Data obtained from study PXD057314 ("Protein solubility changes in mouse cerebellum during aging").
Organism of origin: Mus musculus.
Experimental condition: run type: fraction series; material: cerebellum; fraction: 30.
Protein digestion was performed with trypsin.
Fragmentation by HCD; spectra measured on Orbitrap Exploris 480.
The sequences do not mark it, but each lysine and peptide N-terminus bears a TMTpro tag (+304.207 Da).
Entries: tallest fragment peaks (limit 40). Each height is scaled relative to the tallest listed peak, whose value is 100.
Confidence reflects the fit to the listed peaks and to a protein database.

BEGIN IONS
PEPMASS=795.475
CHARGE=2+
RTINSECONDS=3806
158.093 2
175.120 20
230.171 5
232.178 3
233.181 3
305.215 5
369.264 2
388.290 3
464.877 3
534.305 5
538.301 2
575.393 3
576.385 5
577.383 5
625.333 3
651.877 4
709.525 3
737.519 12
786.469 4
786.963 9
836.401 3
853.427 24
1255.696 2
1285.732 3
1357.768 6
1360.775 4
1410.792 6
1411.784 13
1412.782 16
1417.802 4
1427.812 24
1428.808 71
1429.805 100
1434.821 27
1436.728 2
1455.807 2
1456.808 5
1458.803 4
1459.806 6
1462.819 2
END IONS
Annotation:
175.120: y1
538.301: y4
625.333: y5
853.427: y7
737.519: b1
651.877: b6^2
158.093: y1-NH3
836.401: y7-NH3
709.525: a1
786.469: prec-H2O^2
786.963: prec-NH3^2
305.215: tag ion
Plausible peptides:
* KPMSSYLR [high]
Mods: only the fixed ones | Chemical formula: C59[13C]14H122N14[15N]4O18S | Calculated mass: 1588.9256 Da | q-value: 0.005 | Protein match: Transcription factor A, mitochondrial (Tfam, P40630) | Position in protein: 51-58 | Neutral mass: 1588.935 Da | Order not shown by the fragments: P2-M3, S5-Y6